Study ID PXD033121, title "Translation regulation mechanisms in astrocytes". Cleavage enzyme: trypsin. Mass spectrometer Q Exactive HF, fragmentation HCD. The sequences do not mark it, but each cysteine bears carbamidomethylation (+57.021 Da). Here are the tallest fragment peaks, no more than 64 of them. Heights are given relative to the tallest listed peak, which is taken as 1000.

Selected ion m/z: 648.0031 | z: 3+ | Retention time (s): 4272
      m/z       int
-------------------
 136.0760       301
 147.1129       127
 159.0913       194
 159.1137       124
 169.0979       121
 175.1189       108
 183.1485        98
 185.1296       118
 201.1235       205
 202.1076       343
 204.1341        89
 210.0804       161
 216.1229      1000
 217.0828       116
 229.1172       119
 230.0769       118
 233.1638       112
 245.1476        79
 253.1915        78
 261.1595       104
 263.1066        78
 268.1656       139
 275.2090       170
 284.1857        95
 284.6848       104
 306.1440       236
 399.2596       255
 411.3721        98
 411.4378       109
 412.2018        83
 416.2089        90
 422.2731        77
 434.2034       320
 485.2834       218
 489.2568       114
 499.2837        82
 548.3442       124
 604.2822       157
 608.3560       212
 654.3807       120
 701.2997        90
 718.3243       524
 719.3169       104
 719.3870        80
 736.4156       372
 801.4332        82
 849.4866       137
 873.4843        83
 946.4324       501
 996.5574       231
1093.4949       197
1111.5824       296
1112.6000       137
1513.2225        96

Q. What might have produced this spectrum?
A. GRFQDNLDFIQWFKK 0.99

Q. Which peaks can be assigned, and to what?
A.
mz,ion
147.1129,y1
275.2090,y2
422.2731,y3
608.3560,y4
736.4156,y5
849.4866,y6
996.5574,y7
1111.5824,y8
489.2568,b4
604.2822,b5
718.3243,b6
416.2089,b7^2+
946.4324,b8
1093.4949,b9
719.3870,y5-NH3
701.2997,b6-NH3
159.0913,imm W

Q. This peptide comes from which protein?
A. Microtubule-associated protein RP/EB family member 2 (Mapre2, Q8R001), residues 141 to 155.